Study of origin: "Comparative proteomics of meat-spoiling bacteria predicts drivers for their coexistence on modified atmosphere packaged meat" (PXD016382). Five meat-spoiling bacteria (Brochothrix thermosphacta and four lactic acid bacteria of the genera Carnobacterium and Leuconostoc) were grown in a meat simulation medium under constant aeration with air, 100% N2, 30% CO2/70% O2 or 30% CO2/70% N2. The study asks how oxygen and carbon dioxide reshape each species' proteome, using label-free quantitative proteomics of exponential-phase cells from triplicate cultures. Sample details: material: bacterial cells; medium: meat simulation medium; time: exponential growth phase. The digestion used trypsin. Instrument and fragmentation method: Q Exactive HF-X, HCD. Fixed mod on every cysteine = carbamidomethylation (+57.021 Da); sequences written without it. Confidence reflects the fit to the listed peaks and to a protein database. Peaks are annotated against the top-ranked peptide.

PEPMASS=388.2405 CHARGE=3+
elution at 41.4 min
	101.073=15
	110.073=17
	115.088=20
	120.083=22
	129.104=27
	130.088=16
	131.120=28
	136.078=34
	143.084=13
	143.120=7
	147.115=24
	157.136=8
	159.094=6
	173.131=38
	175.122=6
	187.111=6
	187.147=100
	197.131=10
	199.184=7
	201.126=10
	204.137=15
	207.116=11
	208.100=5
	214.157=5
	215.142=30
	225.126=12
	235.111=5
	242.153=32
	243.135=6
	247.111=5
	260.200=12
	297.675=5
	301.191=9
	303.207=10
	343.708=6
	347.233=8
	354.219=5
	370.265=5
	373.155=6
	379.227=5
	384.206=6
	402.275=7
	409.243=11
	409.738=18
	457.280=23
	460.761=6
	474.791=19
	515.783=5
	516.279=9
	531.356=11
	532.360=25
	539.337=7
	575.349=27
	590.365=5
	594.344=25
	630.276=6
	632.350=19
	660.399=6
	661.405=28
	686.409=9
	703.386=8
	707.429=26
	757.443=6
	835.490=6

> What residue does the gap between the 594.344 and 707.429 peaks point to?
The observed gap, 113.085, agrees with the residue mass of leucine or isoleucine (L/I), 113.084.

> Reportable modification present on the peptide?
None to report.

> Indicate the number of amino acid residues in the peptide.
It contains 11 residues.

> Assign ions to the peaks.
147.115: y1+ +K; 301.191: y3+ +GP; 457.280: y5+ +GV; 594.344: y6+ +H; 297.675: y6++; 707.429: y7+ +I; 354.219: y7++; 835.490: y8+ +Q; 474.791: y9++ +L; 215.142: b2+ +TL; 129.104: y1-H2O+; 130.088: y1-NH3+; 409.738: y8-NH3++; 197.131: b2-H2O+; 187.147: a2+; 101.073: imm Q; 110.073: imm H

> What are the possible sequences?
TLLQIHGVGPK
How sure: almost certain
Probable co-eluting peptide: LQYAFHVVGK, charge 3, m/z 387.89; its peaks: 204.137: y2+; 242.153: b2+; 303.207: y3+; 402.275: y4+; 539.337: y5+; 686.409: y6+; 757.443: y7+